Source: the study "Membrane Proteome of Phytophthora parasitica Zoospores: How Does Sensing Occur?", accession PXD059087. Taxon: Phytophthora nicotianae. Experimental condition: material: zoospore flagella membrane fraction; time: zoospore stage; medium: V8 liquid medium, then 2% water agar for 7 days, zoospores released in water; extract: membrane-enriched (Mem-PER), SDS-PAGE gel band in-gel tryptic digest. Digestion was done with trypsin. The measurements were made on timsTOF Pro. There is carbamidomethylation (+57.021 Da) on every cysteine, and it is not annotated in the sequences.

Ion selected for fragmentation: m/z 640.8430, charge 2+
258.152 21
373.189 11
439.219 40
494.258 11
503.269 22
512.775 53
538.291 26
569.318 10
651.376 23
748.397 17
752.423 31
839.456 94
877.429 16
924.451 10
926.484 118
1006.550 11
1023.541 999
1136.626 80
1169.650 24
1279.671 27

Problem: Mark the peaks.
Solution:
439.219	y3+
538.291	y4+
651.376	y5+
752.423	y6+
839.456	y7+
926.484	y8+
1023.541	y9+
1136.626	y10+
503.269	y9-H2O++

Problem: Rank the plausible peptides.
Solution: SGLPSSTIVYEK
Confidence: 99%

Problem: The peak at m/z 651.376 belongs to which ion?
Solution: It is y5+ at m/z 651.376: the last 5 residues (IVYEK), charge 1+.

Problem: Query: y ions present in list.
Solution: y3, y4, y5, y6, y7, y8, y9 and y10.

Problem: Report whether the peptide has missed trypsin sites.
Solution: No missed cleavages.